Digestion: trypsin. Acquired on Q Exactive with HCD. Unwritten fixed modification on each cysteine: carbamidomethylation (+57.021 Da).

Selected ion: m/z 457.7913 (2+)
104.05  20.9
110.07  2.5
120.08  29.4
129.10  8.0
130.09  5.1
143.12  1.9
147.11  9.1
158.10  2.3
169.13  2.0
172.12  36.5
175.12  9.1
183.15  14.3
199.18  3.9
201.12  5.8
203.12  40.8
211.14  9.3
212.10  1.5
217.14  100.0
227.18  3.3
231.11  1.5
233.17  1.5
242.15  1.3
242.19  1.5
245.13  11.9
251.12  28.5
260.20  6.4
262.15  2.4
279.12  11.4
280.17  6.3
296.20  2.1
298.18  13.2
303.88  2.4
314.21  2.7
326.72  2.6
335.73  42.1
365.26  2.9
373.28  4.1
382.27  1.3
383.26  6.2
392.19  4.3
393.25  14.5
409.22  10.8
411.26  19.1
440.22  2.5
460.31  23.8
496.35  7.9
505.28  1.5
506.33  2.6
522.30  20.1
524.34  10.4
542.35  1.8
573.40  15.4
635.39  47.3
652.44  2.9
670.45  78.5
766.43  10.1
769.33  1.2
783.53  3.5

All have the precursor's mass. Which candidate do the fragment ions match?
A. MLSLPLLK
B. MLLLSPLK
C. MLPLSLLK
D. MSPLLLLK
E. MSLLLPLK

Answer: C
b and y ion matches: 7 for A, 6 for B, 9 for C, 4 for D and 3 for E.

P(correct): 0.99
Labelled peaks: 147.11 y1, 260.20 y2, 373.28 y3, 460.31 y4, 573.40 y5, 670.45 y6, 335.73 y6^2, 783.53 y7, 245.13 b2, 129.10 y1-H2O, 130.09 y1-NH3, 242.19 y2-H2O, 652.44 y6-H2O, 326.72 y6-H2O^2, 383.26 y7-H2O^2, 217.14 a2, 183.15 int(LP-CO), 199.18 int(LL-CO), 201.12 int(LS), 211.14 int(LP), 227.18 int(LL), 280.17 int(PLS-H2O), 296.20 int(LSL-H2O), 298.18 int(PLS), 314.21 int(LSL), 411.26 int(LPLS), 524.34 int(PLSLL), 104.05 imm(M)